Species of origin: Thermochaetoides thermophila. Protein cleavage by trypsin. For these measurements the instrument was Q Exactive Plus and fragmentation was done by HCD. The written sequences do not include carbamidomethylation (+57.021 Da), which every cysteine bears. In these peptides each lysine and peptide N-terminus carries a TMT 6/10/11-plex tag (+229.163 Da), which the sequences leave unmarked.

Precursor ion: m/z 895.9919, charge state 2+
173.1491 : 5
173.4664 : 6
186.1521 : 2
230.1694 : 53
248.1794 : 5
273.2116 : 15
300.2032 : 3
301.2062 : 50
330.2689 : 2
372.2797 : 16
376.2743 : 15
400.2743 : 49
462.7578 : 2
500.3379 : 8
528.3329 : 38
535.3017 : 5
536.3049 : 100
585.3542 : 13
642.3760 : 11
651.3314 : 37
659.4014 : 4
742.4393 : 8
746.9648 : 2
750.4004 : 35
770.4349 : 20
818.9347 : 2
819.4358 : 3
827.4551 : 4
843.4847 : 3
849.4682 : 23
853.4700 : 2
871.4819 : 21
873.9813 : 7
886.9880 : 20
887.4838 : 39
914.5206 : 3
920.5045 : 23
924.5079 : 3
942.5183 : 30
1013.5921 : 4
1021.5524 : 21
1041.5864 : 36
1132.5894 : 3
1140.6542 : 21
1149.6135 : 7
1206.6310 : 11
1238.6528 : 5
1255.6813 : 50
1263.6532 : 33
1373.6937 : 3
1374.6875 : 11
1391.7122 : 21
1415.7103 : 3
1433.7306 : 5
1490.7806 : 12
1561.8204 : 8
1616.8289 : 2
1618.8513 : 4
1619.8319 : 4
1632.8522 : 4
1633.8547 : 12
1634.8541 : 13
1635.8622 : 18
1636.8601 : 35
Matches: {"AVQGGQTAVVDCK": 0.99}
Modified residues: only the fixed ones; Calculated monoisotopic mass: 1789.9762 Da; Matched intensity: 85%; Bond coverage: 12 of 12; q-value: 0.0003; Protein match: Putative thiamin pyrophosphate binding protein (CTHT_0021400, G0S3I7); Position in protein: 682-694; Taxon: Chaetomium thermophilum; Observed mass: 1789.969 Da
Identified fragments: 376.27 -> y(1), 536.30 -> y(2), 651.33 -> y(3), 750.40 -> y(4), 849.47 -> y(5), 920.50 -> y(6), 1021.55 -> y(7), 1149.61 -> y(8), 1206.63 -> y(9), 1263.65 -> y(10), 1391.71 -> y(11), 1490.78 -> y(12), 301.21 -> b(1), 400.27 -> b(2), 528.33 -> b(3), 585.35 -> b(4), 642.38 -> b(5), 770.43 -> b(6), 871.48 -> b(7), 942.52 -> b(8), 1041.59 -> b(9), 1140.65 -> b(10), 1255.68 -> b(11), 1415.71 -> b(12), 1132.59 -> y(8)-NH3, 1373.69 -> y(11)-H2O, 1374.69 -> y(11)-NH3, 853.47 -> b(7)-H2O, 924.51 -> b(8)-H2O, 1238.65 -> b(11)-NH3, 273.21 -> a(1), 372.28 -> a(2), 500.34 -> a(3), 742.44 -> a(6), 843.48 -> a(7), 914.52 -> a(8), 1013.59 -> a(9), 886.99 -> p-H2O++, 887.48 -> p-NH3++, 230.17 -> tag ion